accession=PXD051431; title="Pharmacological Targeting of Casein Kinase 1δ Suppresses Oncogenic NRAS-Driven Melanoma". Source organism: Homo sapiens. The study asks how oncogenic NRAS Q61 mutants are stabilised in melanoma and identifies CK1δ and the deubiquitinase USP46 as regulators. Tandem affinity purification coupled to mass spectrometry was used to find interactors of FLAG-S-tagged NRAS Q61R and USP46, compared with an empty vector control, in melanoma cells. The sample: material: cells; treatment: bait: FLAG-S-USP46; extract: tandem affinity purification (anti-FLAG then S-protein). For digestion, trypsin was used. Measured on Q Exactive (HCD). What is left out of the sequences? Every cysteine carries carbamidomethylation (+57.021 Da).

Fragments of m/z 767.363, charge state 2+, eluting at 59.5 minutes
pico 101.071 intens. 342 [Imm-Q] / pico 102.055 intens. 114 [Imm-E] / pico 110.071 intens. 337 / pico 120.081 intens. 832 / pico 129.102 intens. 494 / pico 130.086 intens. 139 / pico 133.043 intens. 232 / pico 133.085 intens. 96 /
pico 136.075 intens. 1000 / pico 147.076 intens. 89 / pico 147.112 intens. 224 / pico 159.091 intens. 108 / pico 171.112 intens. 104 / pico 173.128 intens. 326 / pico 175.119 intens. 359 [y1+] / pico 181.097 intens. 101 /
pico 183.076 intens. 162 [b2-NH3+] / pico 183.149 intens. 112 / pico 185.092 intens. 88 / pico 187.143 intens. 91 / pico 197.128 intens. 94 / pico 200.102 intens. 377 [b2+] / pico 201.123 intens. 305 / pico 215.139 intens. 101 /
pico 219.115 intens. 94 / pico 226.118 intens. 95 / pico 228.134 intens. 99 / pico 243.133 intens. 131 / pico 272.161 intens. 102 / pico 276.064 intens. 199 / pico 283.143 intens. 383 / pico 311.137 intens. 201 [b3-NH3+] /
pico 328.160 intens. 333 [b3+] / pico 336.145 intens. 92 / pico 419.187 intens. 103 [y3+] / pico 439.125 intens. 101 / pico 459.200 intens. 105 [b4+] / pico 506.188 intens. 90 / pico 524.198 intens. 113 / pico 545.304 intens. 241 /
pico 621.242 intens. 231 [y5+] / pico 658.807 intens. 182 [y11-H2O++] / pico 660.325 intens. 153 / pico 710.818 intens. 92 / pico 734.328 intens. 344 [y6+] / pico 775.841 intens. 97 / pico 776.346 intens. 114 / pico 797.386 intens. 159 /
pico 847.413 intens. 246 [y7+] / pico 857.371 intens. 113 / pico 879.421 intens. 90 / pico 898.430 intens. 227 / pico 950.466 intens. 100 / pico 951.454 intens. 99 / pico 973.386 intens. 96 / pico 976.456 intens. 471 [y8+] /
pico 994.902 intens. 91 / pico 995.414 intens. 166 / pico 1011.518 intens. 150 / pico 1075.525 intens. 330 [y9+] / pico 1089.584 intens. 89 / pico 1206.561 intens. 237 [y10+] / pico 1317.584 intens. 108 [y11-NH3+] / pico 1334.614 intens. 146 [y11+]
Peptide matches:
- AQQMVEILSDEN[+0.9840]R (98%)
Modified residues: deamidation on N12 | Formula: C62H104N18O25S | Theoretical neutral mass: 1532.7141 Da | Bond coverage: 9 of 12 | From protein: Angiomotin (AMOT, Q4VCS5) | Protein positions: 434-446 | Residues the ladder does not order: A1-Q2, S9-D10, E11-N12